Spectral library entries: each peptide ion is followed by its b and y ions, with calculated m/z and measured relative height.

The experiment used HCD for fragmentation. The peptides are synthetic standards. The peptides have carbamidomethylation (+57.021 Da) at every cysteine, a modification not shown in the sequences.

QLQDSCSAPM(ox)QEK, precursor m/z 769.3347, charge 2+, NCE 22
147.113/69 = y1;
242.150/160 = b2;
276.155/64 = y2;
370.208/88 = b3;
404.214/56 = y3;
483.705/3 = y8++;
485.235/57 = b4;
551.249/26 = y4;
572.267/64 = b5;
584.734/8 = y10++;
648.302/999 = y5;
648.763/233 = y11++;
705.305/59 = y12++;
719.339/209 = y6;
732.298/34 = b6;
806.371/258 = y7;
819.330/35 = b7;
890.367/154 = b8;
966.402/158 = y8;
987.420/4 = b9;
1053.434/144 = y9;
1134.455/13 = b10;
1168.461/185 = y10;
1262.514/10 = b11;
1296.520/138 = y11;
1391.557/16 = b12;
1409.604/7 = y12

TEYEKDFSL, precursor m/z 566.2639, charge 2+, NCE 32
132.102/375 = y1;
219.134/282 = y2;
231.098/999 = b2;
394.161/70 = b3;
609.324/474 = y5;
738.367/215 = y6;
766.325/120 = b6;
901.430/686 = y7;
913.394/68 = b7

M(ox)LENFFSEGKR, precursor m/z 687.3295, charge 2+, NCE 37
175.119/785 = y1;
261.127/627 = b2;
303.214/61 = y2;
360.235/483 = y3;
390.169/289 = b3;
489.278/171 = y4;
504.212/26 = b4;
576.310/579 = y5;
651.281/39 = b5;
723.378/874 = y6;
870.447/597 = y7;
984.490/999 = y8;
1113.532/873 = y9;
1226.616/153 = y10

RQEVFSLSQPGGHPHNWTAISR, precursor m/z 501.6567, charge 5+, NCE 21
175.119/25 = y1;
207.608/30 = b3++;
257.143/72 = b4++;
262.151/20 = y2;
285.167/48 = b2;
330.677/52 = b5++;
374.193/58 = b6++;
375.235/28 = y3;
414.210/395 = b3;
444.890/16 = y12+++;
446.272/82 = y4;
474.251/38 = b8++;
477.241/341 = y13+++;
492.754/100 = y8++;
513.278/858 = b4;
519.927/31 = y14+++;
541.281/40 = y9++;
547.320/58 = y5;
548.938/287 = y15+++;
586.633/251 = y16+++;
615.643/479 = y17+++;
660.346/196 = b5;
664.666/267 = y18+++;
666.831/64 = y12++;
715.358/999 = y13++;
747.378/92 = b6;
748.375/45 = b20+++;
779.387/28 = y14++;
822.903/157 = y15++;
879.445/18 = y16++

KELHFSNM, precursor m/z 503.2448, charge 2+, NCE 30
150.058/999 = y1;
264.101/156 = y2;
328.182/39 = b5++;
351.133/75 = y3;
371.229/53 = b3;
371.698/95 = b6++;
428.719/215 = b7++;
498.202/42 = y4;
508.288/213 = b4;
635.261/57 = y5;
655.356/161 = b5;
742.388/167 = b6;
748.345/26 = y6;
856.431/120 = b7;
877.387/32 = y7

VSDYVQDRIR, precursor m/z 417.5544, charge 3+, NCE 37
175.119/415 = y1;
187.108/88 = b2;
222.656/524 = y3++;
280.169/28 = y4++;
288.203/148 = y2;
302.135/3 = b3;
344.198/67 = y5++;
393.733/156 = y6++;
444.304/168 = y3;
465.198/33 = b4;
475.264/999 = y7++;
482.230/12 = b8++;
532.778/214 = y8++;
559.331/29 = y4;
576.294/477 = y9++;
687.390/58 = y5;
786.458/28 = y6

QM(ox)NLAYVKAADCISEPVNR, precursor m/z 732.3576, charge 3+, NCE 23
175.119/23 = y1;
243.145/62 = y4++;
276.101/148 = b2;
289.162/22 = y2;
390.144/19 = b3;
485.283/564 = y4;
487.740/51 = y8++;
503.228/77 = b4;
553.787/27 = b10++;
574.265/48 = b5;
611.300/244 = b11++;
614.326/220 = y5;
680.338/244 = y12++;
691.316/23 = b12++;
701.358/999 = y6;
729.872/252 = y13++;
737.329/29 = b6;
747.858/57 = b13++;
791.374/17 = b14++;
811.404/552 = y14++;
814.442/176 = y7;
836.397/95 = b7;
846.922/865 = y15++;
855.895/43 = b15++;
903.464/74 = y16++;
960.486/304 = y17++;
974.472/231 = y8;
1089.499/180 = y9;
1160.536/31 = y10;
1231.574/30 = y11

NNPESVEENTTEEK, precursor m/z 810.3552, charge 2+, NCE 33
147.113/100 = y1;
229.093/576 = b2;
276.155/170 = y2;
326.146/99 = b3;
405.198/99 = y3;
455.188/47 = b4;
506.246/199 = y4;
539.749/9 = y9++;
607.293/161 = y5;
641.289/17 = b6;
696.312/999 = y12++;
721.336/288 = y6;
753.334/44 = y13++;
770.332/13 = b7;
850.379/351 = y7;
979.421/848 = y8;
1078.490/314 = y9;
1165.522/846 = y10;
1294.564/261 = y11;
1391.617/630 = y12

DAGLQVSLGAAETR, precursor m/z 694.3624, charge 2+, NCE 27
175.119/57 = y1;
187.071/77 = b2;
244.093/501 = b3;
276.167/95 = y2;
357.177/259 = b4;
359.198/17 = y7++;
405.209/59 = y3;
452.248/7 = y9++;
476.246/108 = y4;
485.235/167 = b5;
516.278/55 = y10++;
547.283/97 = y5;
584.304/147 = b6;
601.330/9 = y12++;
604.305/544 = y6;
671.336/45 = b7;
717.389/234 = y7;
784.420/24 = b8;
804.421/999 = y8;
841.441/12 = b9;
903.489/642 = y9;
912.479/13 = b10;
983.516/10 = b11;
1031.548/528 = y10;
1112.558/8 = b12;
1201.654/18 = y12

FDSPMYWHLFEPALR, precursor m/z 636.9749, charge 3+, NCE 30
175.119/220 = y1;
228.650/38 = y4++;
263.103/895 = b2;
288.203/36 = y2;
350.135/197 = b3;
359.240/28 = y3;
456.293/413 = y4;
491.777/213 = y8++;
584.817/178 = y9++;
585.336/279 = y5;
666.348/318 = y10++;
731.869/347 = y11++;
732.404/670 = y6;
780.395/999 = y12++;
823.911/933 = y13++;
845.488/325 = y7;
881.424/441 = y14++;
982.547/300 = y8;
1168.626/140 = y9;
1331.690/50 = y10

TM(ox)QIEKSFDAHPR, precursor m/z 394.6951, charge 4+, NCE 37
175.119/334 = y1;
205.119/107 = y3++;
240.638/80 = y4++;
249.090/79 = b2;
272.172/999 = y2;
298.151/32 = y5++;
371.685/35 = y6++;
377.149/60 = b3;
409.231/182 = y3;
415.201/36 = y7++;
479.249/39 = y8++;
480.268/392 = y4;
490.233/23 = b4;
491.239/7 = b8++;
595.295/340 = y5;
742.363/135 = y6;
829.395/223 = y7;
957.490/31 = y8;
1096.498/7 = b9